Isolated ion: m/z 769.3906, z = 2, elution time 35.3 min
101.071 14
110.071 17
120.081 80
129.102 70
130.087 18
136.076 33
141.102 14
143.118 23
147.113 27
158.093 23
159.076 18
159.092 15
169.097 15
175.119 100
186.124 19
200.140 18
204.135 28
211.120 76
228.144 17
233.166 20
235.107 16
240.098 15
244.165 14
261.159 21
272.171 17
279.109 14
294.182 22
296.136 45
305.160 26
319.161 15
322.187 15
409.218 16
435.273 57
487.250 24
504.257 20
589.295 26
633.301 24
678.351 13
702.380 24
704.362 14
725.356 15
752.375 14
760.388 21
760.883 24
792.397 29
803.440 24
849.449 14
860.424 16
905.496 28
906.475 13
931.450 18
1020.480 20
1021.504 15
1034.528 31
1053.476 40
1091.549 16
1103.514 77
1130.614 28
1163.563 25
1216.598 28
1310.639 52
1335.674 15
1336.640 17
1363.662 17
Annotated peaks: 175.119 y1 +R, 322.187 y2 +F, 435.273 y3 +L, 678.351 y5 +AD[Carbamidomethyl], 792.397 y6 +N, 905.496 y7 +L, 1034.528 y8 +E, 1163.563 y9 +E, 1310.639 y10 +F, 228.144 b2 +AR, 504.257 b4 +FE, 633.301 b5 +E, 860.424 b7 +LN, 931.450 b8 +A, 1103.514 b9 +D[Carbamidomethyl], 1216.598 b10 +L, 1363.662 b11 +F, 158.093 y1-NH3, 305.160 y2-NH3, 725.356 y11-NH3 2+, 211.120 b2-NH3, 1335.674 a11, 760.388 precursor-H2O 2+, 760.883 precursor-NH3 2+, 233.166 int(LF-CO), 261.159 int(LF), 120.081 immonium F
Call: ARFEELNAD[Carbamidomethyl]LFR, probability 0.90
Modified residues: carbamidomethylation on D9
Molecular formula: C68H104N20O21
Precursor error: -1.2 ppm
Explained intensity: 53%
Observed mass: 1536.767 Da

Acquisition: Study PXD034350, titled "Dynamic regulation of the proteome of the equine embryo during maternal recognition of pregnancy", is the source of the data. The sample was prepared from Equus caballus. Embryo samples concentrated on 10K Amicon filters, short SDS-PAGE, in-gel reduction, alkylation, LysC and trypsin digestion; nano-LC on a 50 cm C18 EasySpray column coupled to a Q Exactive HF-X, data-dependent acquisition, MaxQuant analysis. Sample conditions: material: embryo (conceptus). Proteins were subjected to digestion with trypsin. The fragmentation method was HCD.